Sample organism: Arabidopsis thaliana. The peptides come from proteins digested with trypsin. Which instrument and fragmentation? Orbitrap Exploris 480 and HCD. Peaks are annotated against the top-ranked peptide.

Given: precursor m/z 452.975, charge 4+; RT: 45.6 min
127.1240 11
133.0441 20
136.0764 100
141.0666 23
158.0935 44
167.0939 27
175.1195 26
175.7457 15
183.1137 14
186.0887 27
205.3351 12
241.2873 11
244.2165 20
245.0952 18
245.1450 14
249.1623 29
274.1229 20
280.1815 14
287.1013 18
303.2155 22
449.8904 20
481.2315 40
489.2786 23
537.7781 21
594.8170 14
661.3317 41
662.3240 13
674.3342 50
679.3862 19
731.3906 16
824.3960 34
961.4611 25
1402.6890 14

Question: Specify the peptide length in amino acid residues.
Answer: Peptide length = 15 residues.

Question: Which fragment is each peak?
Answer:
175.1195 y1 +R
303.2155 y2 +K
489.2786 y4 +GE
245.1450 y4^2+
661.3317 y6 +GD
824.3960 y7 +Y
961.4611 y8 +H
481.2315 y8^2+
537.7781 y9^2+ +I
674.3342 y11^2+ +C[Carbamidomethyl]L
449.8904 y11^3+
186.0887 b2 +NA
158.0935 a2
274.1229 int(IC[Carbamidomethyl])
133.0441 immonium C(cam)
136.0764 immonium Y

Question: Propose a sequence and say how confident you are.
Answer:
- NAYIC[Carbamidomethyl]LIHYGDGEKR	99%

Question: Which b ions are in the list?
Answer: b2.